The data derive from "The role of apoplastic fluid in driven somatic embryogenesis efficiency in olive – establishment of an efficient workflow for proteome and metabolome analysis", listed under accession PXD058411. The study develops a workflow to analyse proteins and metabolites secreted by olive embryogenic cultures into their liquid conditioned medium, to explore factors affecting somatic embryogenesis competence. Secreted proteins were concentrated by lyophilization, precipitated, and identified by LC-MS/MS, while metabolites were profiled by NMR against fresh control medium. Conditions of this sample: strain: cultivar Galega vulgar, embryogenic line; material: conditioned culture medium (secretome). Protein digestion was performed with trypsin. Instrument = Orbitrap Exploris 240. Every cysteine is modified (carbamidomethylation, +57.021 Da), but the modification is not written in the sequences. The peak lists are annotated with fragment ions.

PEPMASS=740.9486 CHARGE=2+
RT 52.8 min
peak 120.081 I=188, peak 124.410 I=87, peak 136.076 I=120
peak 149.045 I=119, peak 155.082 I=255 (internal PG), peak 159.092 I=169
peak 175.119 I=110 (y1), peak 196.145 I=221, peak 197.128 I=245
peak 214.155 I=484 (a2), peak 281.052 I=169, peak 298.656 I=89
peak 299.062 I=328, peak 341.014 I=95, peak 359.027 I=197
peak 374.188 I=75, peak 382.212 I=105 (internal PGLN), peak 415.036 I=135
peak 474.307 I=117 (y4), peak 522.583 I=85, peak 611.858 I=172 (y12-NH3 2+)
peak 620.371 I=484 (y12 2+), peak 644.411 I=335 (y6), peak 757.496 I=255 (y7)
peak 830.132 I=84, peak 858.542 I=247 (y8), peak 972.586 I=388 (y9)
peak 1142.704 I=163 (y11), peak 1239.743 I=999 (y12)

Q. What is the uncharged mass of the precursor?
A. Applying (m/z − 1.00728) × 2 yields 1479.883 Da.

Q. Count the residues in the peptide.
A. The peptide is 14 residues long.

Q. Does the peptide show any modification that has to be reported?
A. No modification to report.

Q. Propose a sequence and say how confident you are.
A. QLPGLNTLGISLVR
Probability correct: 99%

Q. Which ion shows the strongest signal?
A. Ion y12 is the peak at m/z 1239.743: the last 12 residues (PGLNTLGISLVR), charge 1+.

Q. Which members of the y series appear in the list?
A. y1, y4, y6, y7, y8, y9, y11 and y12.

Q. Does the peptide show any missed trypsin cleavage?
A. The peptide contains none.

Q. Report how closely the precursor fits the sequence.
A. Calc. m/z 740.9459, error +3.6 ppm.